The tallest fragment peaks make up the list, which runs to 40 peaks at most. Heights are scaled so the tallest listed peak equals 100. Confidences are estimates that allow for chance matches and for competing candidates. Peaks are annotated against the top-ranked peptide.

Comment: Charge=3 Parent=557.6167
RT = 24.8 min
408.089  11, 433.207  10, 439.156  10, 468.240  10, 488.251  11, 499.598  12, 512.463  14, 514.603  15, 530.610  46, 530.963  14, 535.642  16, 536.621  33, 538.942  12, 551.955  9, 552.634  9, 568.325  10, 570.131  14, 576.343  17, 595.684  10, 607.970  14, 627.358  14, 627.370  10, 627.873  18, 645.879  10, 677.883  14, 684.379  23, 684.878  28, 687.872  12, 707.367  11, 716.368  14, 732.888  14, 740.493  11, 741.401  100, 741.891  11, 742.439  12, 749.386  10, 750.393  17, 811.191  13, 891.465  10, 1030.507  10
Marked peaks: {"576.343": "y9(2+)", "684.379": "y11(2+)", "741.401": "y12(2+)", "687.872": "b11(2+)", "732.888": "y12-NH3(2+)", "684.878": "y11(2+) iso1"}
Peptide: [Acetyl]-M[Oxidation]NDTVTIRTRKFM
Posterior probability: 55%
Other possibilities: [Acetyl]-M[Oxidation]NDTVTLRTRKFM [35%]
The sequence fits with Ile and with Leu.
Precursor neutral mass: 1669.828 Da

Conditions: Species sampled: Mus musculus. Sample conditions: material: liver; extract: endogenous peptide extract. Enzyme field: none; sample not digested. Data acquired on timsTOF HT.